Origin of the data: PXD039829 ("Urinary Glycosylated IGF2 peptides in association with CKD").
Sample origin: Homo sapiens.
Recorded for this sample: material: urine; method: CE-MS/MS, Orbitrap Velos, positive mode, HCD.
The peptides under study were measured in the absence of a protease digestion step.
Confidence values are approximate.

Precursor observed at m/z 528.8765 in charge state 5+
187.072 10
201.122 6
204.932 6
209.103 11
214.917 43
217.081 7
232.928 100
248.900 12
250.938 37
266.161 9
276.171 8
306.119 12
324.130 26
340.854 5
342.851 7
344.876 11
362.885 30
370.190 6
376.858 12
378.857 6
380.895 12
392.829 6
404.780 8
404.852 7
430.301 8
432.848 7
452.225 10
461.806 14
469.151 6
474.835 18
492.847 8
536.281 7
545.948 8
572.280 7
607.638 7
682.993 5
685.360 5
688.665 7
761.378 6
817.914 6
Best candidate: DAHKSEVAHRFKDLGEENFKALV
Chance of being right: 0.90
Other candidates: none
Bond coverage: 8 of 22
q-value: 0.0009
Species: Homo sapiens
Order not shown by the fragments: D1-A2, S5-D13, G15-E16, E17-N18, K20-V23
Annotated peaks: 187.072 b2 | 306.119 b3-H2O | 324.130 b3 | 430.301 y4 | 452.225 b4 | 607.638 b16+++ | 688.665 b18+++ | 761.378 b13++ | 817.914 b14++